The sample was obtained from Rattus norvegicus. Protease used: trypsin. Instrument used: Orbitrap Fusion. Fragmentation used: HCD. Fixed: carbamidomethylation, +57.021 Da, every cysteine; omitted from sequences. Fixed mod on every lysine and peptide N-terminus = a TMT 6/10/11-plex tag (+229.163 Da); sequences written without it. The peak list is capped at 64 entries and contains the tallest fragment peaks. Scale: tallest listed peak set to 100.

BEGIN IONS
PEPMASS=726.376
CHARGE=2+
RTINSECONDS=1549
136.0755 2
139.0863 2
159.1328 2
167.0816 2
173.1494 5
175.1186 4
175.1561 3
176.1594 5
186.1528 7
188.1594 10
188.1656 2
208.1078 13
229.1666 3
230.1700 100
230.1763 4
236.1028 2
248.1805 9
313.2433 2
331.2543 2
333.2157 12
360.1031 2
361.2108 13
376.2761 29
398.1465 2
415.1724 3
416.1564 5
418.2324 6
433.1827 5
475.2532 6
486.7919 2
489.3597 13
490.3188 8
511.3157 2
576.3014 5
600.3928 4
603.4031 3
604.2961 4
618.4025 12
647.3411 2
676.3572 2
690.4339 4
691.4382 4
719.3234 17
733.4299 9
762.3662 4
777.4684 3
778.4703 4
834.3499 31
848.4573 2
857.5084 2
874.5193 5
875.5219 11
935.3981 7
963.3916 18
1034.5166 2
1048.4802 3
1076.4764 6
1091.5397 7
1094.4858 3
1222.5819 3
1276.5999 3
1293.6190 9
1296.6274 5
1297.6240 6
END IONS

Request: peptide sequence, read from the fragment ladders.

Taking the precursor at m/z 726.376 with its charge of 2+, we get a neutral mass of 1450.737 Da.

Beginning at water plus a proton (19.018), read the y ions from the C-terminus:
y1 376.2761: +357.2583 = K(+229.16)
y2 489.3597: +113.0836 = L/I
y3 618.4025: +129.0428 = E
y4 733.4299: +115.0274 = D
y5 848.4573: +115.0274 = D
y7 1034.5166: +186.0593 = a gap that may be A + D, or E + G (this step gives no order)
y8 1091.5397: +57.0231 = G
From the last y ion to the whole peptide (MH+): 360.21 = M with the terminal +229.16

b ions: N-terminus first, starting mass one proton (1.007):
b1 361.2108: +360.2035 = M with the terminal +229.16
b2 418.2324: +57.0216 = G
b3 475.2532: +57.0208 = G
b4 604.2961: +129.0429 = E
b5 719.3234: +115.0273 = D
b6 834.3499: +115.0265 = D
b7 963.3916: +129.0417 = E
b8 1076.4764: +113.0848 = L/I
Interval from the last b ion to the full peptide (MH+ less H2O): 357.26 = K(+229.16)

So the match is MGGEDDELK, and its mass works out to 1450.738 Da. These steps cannot tell L from I.

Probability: 99%
Fragment assignments:
* 376.2761 = y1
* 489.3597 = y2
* 618.4025 = y3
* 733.4299 = y4
* 848.4573 = y5
* 1034.5166 = y7
* 1091.5397 = y8
* 361.2108 = b1
* 418.2324 = b2
* 475.2532 = b3
* 604.2961 = b4
* 719.3234 = b5
* 834.3499 = b6
* 963.3916 = b7
* 1076.4764 = b8
* 600.3928 = y3-H2O
* 333.2157 = a1
* 576.3014 = a4
* 935.3981 = a7
* 1048.4802 = a8
* 360.1031 = int. EDD
* 230.1700 = cleaved tag